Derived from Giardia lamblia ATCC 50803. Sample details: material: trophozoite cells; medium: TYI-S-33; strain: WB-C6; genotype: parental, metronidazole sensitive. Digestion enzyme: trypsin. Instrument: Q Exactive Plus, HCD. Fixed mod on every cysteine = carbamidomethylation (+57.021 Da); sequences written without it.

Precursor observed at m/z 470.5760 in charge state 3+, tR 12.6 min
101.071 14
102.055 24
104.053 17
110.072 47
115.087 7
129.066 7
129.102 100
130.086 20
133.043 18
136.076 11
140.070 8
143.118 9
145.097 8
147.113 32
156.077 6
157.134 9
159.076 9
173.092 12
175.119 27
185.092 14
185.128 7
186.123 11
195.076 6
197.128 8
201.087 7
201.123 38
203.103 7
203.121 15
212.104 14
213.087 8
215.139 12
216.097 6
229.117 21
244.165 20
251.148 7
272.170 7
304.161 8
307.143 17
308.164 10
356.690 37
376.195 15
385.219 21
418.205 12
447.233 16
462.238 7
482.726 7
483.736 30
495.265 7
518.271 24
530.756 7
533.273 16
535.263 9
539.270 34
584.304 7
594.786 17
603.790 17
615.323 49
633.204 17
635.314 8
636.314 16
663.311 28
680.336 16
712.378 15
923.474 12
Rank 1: ETAGKPNPPAAGGSR
Est. probability: 0.99
PTMs: none; Explained intensity: 25%; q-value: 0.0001; Protein: Uncharacterized protein (GL50803_005258, A8BR00); Position in protein: 75-89; Organism: Giardia intestinalis; Precursor neutral mass: 1408.706 Da; Residues the ladder does not order: E1-K5, G12-S14
Peak assignments:
a1: 102.055
y1: 175.119
a2: 203.103
b2-H2O: 213.087
y7^2: 308.164
y8^2: 356.690
y4: 376.195
y5: 447.233
y10^2: 462.238
y6: 518.271
b6: 584.304
y7: 615.323
b7-H2O: 680.336
y8: 712.378
y10: 923.474